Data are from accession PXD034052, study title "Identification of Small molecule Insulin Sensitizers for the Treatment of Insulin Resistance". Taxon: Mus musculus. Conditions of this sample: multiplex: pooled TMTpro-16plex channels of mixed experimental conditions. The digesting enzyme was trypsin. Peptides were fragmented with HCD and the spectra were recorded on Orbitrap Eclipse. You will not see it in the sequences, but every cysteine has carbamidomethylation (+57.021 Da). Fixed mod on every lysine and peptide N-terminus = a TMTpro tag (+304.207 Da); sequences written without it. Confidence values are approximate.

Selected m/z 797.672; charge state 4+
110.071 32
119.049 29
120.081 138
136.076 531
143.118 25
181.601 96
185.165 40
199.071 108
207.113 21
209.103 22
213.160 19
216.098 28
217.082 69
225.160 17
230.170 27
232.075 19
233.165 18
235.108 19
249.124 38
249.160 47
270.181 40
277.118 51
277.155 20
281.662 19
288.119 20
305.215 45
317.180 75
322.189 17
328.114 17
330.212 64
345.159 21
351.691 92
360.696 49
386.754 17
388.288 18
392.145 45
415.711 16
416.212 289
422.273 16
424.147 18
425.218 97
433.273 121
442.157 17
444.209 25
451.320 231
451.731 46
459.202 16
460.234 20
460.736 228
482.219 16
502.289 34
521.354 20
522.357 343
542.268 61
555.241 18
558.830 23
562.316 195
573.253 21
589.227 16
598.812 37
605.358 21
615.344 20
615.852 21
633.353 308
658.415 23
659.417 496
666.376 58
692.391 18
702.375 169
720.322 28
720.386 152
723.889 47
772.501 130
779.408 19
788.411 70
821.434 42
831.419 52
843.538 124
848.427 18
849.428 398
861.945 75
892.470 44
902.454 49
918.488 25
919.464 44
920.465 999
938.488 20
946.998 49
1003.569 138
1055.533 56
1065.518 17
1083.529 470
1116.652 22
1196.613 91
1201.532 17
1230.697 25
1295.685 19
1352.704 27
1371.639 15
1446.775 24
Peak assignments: Imm-H 110.071, Imm-F 120.081, Imm-Y 136.076, internal-LV-28 185.165, internal-SE-18 199.071, internal-AY-28 207.113, internal-HA 209.103, internal-LV 213.160, internal-TN 216.098, internal-SE 217.082, internal-CA 232.075, internal-AY 235.108, internal-FE-28 249.124, internal-YL-28 249.160, internal-LVG 270.181, internal-FE 277.118, internal-YL 277.155, internal-EAS 288.119, tag ion 305.215, internal-AIH 322.189, y3^2 330.212, internal-LCA 345.159, y4^2 386.754, internal-FED 392.145, y5^2 422.273, b1 433.273, internal-DTNL 444.209, y1 451.320, internal-NLCA 459.202, internal-CAIH 482.219, y6^2 502.289, y2 522.357, y7^2 558.830, b2 562.316, a3 605.358, b3-18 615.344, y8^2 615.852, b3 633.353, y3 659.417, y9^2 666.376, a4 692.391, b4 720.386, y10^2 723.889, y4 772.501, y11-18^2 779.408, y11^2 788.411, a5 821.434, b5-18 831.419, y5 843.538, b5 849.428, y12^2 861.945, a6 892.470, b6-18 902.454, y13^2 918.488, b6 920.465, y14-17^2 938.488, y14^2 946.998, y6 1003.569, a7 1055.533, b7-18 1065.518, b7 1083.529, y7 1116.652, b8 1196.613, y8 1230.697, b9 1295.685, b10 1352.704, y10 1446.775
Top candidate: QEASEAYLVGLFEDTNLCAIHAK (prob. 99%)
Elemental formula: C129[13C]14H225N31[15N]4O44S
Theoretical neutral mass: 3186.6516 Da
Bonds covered: 22 of 22
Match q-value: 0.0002
Neutral mass: 3186.659 Da
Peptide ends: one end was not made by the enzyme
Residues whose order the peaks leave open: none